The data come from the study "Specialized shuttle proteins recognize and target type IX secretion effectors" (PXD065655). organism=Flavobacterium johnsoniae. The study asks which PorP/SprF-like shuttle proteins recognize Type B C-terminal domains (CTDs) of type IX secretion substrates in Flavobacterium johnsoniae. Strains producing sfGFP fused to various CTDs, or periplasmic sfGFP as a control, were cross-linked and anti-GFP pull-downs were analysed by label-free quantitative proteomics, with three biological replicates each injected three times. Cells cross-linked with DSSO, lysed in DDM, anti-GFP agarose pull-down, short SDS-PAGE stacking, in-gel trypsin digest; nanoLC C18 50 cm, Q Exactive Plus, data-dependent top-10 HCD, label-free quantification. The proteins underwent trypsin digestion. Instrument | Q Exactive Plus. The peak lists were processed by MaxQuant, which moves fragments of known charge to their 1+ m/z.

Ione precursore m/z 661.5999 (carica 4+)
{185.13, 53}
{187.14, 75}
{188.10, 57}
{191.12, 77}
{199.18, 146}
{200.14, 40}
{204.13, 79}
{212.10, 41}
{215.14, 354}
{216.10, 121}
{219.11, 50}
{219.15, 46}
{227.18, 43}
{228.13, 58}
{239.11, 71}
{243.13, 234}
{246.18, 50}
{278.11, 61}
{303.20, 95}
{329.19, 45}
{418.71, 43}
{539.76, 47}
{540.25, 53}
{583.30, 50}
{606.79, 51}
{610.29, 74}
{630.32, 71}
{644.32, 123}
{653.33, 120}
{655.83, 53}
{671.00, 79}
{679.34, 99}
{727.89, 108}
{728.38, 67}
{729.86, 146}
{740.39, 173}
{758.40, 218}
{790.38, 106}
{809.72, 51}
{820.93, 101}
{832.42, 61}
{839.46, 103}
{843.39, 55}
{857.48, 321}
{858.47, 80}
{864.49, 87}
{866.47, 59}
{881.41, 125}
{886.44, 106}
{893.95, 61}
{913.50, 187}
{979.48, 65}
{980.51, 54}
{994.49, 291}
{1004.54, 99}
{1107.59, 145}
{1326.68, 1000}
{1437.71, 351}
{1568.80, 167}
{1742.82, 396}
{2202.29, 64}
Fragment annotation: 246.18 -> y2 +VK | 864.49 -> y7 | 1326.68 -> y11 | 1568.80 -> y13 +IE | 893.95 -> y15²⁺ +FA | 758.40 -> b7 | 857.48 -> b8 +V | 1004.54 -> b9 +F | 1437.71 -> y12-H2O | 740.39 -> b7-H2O | 839.46 -> b8-H2O
Best match: KVQLSDSVFAIEPNNHAVYLD[Carbamidomethyl]VK - 30% / other - 70%
Measured neutral mass: 2642.370 Da